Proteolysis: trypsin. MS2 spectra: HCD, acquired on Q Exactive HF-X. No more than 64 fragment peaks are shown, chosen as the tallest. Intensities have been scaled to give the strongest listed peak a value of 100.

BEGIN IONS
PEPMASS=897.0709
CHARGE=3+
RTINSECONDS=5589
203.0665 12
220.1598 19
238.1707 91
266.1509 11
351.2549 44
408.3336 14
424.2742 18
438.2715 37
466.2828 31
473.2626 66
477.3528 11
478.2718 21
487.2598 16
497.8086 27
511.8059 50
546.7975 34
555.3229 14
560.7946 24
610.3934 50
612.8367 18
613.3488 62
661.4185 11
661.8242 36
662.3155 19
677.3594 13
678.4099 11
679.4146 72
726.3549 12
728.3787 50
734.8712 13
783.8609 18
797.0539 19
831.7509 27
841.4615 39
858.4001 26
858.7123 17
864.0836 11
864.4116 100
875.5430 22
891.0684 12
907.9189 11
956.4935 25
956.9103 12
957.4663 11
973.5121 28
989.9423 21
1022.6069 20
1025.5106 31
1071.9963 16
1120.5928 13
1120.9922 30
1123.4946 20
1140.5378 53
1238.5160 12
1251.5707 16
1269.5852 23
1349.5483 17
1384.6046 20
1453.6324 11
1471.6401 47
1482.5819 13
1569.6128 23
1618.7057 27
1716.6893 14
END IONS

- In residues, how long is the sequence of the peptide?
  The peptide is 22 residues long.

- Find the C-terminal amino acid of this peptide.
  K, that is, lysine.

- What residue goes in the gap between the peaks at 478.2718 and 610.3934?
  The distance between the peaks is 132.1216, which fits the residue mass of lysine (K) with a SILAC label, 132.1201.

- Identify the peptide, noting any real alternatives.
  {"SDLR[+6.0201]K[+4.0251]S[+79.9663]PVFSDEDS[+79.9663]DLDFDISK[+4.0251]": "99%"}

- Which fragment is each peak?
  [(238.1707, "y2"), (351.2549, "y3"), (466.2828, "y4"), (613.3488, "y5"), (728.3787, "y6"), (841.4615, "y7"), (956.4935, "y8"), (1123.4946, "y9"), (1238.5160, "y10"), (1482.5819, "y12"), (1569.6128, "y13"), (1716.6893, "y14"), (956.9103, "y16++"), (203.0665, "b2"), (478.2718, "b4"), (610.3934, "b5"), (973.5121, "b8"), (487.2598, "b8++"), (1120.5928, "b9"), (560.7946, "b9++"), (661.8242, "b11++"), (783.8609, "b13++"), (220.1598, "y2-H2O"), (1025.5106, "y9-H3PO4"), (1140.5378, "y10-H3PO4"), (1269.5852, "y11-H3PO4"), (1349.5483, "y11-H2O"), (1384.6046, "y12-H3PO4"), (1471.6401, "y13-H3PO4"), (1618.7057, "y14-H3PO4"), (907.9189, "y16-H3PO4++"), (679.4146, "b6-H3PO4"), (875.5430, "b8-H3PO4"), (438.2715, "b8-H3PO4++"), (1022.6069, "b9-H3PO4"), (511.8059, "b9-H3PO4++"), (555.3229, "b10-H3PO4++"), (612.8367, "b11-H3PO4++"), (677.3594, "b12-H3PO4++"), (734.8712, "b13-H3PO4++"), (989.9423, "b17-H3PO4++"), (1120.9922, "b19-H3PO4++"), (864.4116, "precursor-H3PO4+++"), (891.0684, "precursor-H2O+++"), (408.3336, "int(LR[+6.0201]K[+4.0251])")]

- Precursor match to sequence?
  The theoretical value, m/z 897.0670, yields a relative error of +4.3 ppm.